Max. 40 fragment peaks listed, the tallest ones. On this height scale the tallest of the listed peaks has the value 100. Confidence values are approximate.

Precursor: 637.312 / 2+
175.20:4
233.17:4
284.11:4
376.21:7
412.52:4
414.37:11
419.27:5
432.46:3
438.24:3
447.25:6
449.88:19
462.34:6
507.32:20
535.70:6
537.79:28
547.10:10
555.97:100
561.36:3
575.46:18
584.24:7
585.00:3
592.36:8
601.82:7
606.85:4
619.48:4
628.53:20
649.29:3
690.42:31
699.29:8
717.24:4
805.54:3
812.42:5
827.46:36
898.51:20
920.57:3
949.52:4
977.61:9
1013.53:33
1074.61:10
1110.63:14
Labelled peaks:
175.20	y1 +R
462.34	y4 +SSL
575.46	y5 +L
690.42	y6 +D
827.46	y7 +H
414.37	y7^2
898.51	y8 +A
449.88	y8^2
1013.53	y9 +D
507.32	y9^2
1110.63	y10 +P
555.97	y10^2
376.21	b3 +YPD
447.25	b4 +A
584.24	b5 +H
699.29	b6 +D
812.42	b7 +L
547.10	y10-H2O^2
233.17	a2
419.27	a4
628.53	p-H2O^2
Shortlist:
1) YPDAHDLSSLR	secure
Mods: none | Elemental formula: C55H84N16O19 | Monoisotopic mass: 1272.6099 Da | Bonds covered: 8 of 10

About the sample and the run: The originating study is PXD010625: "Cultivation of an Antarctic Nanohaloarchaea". Experimental condition: run type: fraction series; organism: Candidatus Nanohaloarchaeum antarcticus with Halorubrum lacusprofundi (enrichment co-culture); material: cells (whole cell protein extract); extract: SDS-PAGE gel slice, in-gel trypsin digest; fraction: gel slice 95-175 kDa. Protease used: trypsin. Mass spectrometer: Orbitrap Fusion Lumos. MS2 resolution: low (0.5 m/z tolerance).